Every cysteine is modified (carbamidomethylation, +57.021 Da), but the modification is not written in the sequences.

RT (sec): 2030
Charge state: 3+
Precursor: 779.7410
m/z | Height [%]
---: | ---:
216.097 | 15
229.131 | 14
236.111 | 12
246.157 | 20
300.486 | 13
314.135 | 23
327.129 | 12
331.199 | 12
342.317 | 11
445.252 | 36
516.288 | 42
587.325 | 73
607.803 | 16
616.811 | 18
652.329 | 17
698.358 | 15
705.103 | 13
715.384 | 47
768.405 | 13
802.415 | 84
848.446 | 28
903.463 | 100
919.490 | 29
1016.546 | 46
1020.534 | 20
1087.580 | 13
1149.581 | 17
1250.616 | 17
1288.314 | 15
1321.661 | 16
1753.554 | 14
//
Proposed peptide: KVLADGTYATETALTSQAAAQAR
Posterior probability: 0.99
Precursor error: +1.7 ppm
Bond coverage: 13 of 22
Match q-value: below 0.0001
From protein: Coatomer subunit beta (CTHT_0034860, G0S6G7)
Taxon: Chaetomium thermophilum
Precursor neutral mass: 2336.201 Da
Order not fixed by the main ion series: K1-Y8, A20-Q21, A22-R23
Peak labels: y9 903.463 | y8 802.415 | y6 587.325 | y7 715.384 | y10 1016.546 | y5 516.288 | y4 445.252 | b9 919.490 | b8 848.446 | b10 1020.534 | y2 246.157 | b12-18^2 616.811 | b12 1250.616 | b11 1149.581 | b13-18^2 652.329 | b13 1321.661 | int SQ 216.097 | y7-17 698.358 | y2-17 229.131 | y11 1087.580 | b15^2 768.405

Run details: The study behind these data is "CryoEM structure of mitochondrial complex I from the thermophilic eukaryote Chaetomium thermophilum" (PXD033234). Source species: Thermochaetoides thermophila. Sample conditions: material: purified mitochondrial complex I. Protein digestion was performed with trypsin. MS instrument: Orbitrap Fusion Lumos | fragmentation: HCD.